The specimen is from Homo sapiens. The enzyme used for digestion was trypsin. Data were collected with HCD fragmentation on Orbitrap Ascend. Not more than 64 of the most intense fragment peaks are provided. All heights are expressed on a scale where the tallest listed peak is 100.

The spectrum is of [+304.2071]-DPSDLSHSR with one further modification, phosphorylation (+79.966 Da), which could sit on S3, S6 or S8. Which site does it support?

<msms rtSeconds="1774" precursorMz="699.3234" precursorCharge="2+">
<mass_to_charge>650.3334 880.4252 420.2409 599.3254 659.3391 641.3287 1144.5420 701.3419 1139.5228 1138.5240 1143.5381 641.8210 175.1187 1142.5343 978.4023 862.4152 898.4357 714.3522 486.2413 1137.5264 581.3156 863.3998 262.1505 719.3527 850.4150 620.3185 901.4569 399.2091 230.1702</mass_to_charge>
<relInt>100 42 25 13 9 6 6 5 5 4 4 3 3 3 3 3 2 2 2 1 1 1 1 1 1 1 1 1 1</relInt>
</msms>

Position of the modification: S3. Written out: [+304.2071]-DPS[+79.9663]DLSHSR. A fit to y4 at 486.2413, y5 at 599.3254 and y6 at 714.3522 is obtained with S3 and not with S6. Fits S3, not S8: y4 at 486.2413, y5 at 599.3254 and y6 at 714.3522.

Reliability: 99%
Fragment matches:
175.1187 → y1
262.1505 → y2
399.2091 → y3
420.2409 → b1
486.2413 → y4
581.3156 → y5-H2O
599.3254 → y5
650.3334 → precursor-H3PO4(2+)
701.3419 → b4-H3PO4
714.3522 → y6
880.4252 → y8-H3PO4
901.4569 → b6-H3PO4
978.4023 → y8